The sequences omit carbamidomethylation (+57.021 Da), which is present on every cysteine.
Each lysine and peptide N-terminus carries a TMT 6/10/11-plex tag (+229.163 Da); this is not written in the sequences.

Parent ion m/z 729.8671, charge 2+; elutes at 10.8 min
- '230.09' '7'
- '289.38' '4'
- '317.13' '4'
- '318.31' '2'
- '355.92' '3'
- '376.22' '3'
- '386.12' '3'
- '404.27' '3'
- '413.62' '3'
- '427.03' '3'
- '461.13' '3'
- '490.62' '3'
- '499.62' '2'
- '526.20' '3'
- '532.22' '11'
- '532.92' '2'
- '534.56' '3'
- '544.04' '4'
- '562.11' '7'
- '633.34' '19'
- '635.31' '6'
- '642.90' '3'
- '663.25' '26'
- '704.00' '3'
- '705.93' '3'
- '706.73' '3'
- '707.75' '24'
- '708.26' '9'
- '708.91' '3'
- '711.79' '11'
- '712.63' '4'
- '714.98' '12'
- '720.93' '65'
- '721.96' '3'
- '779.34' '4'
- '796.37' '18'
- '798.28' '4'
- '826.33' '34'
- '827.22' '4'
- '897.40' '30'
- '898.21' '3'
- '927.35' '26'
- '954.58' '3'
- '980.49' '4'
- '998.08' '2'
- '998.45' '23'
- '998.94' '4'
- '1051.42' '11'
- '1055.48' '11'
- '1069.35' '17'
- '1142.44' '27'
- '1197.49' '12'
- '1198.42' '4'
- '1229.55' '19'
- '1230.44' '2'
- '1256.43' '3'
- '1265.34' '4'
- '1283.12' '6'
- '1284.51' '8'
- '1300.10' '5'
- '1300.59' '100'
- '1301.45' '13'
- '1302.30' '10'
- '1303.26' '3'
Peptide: SSQMYATAQSR
ID confidence: secure
Modifications: only the fixed ones
Molecular formula: C57[13C]4H100N17[15N]O21S
Calculated monoisotopic mass: 1457.7136 Da
Precursor mass error: +4.2 ppm
Intensity explained: 56%
Backbone bonds with an ion: 10 of 10
From protein: UPF0339 protein YegP (yegP, Q8X7I0)
Species: Escherichia coli
Specificity: one end was not made by the enzyme
Order taken from the database: none
Interpreted peaks:
b1	317.13
a2	376.22
b2-18	386.12
b2	404.27
y4	461.13
b3	532.22
y6	633.34
a4	635.31
b4	663.25
precursor-18^2+	720.93
y7-17	779.34
y7	796.37
b5	826.33
b5 13C	827.22
b6	897.40
b6 13C	898.21
y8	927.35
b7-18	980.49
b7	998.45
b8-18	1051.42
y9	1055.48
b8	1069.35
y10	1142.44
b9	1197.49
b9 13C	1198.42
b10	1284.51

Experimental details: The sample is from Escherichia coli. Sample details: strain: DH5-alpha; material: cell lysate digest; medium: LB broth. The sample was digested using trypsin. Instrument and fragmentation method: Orbitrap Fusion, CID. Fragment tolerance: 0.5 m/z.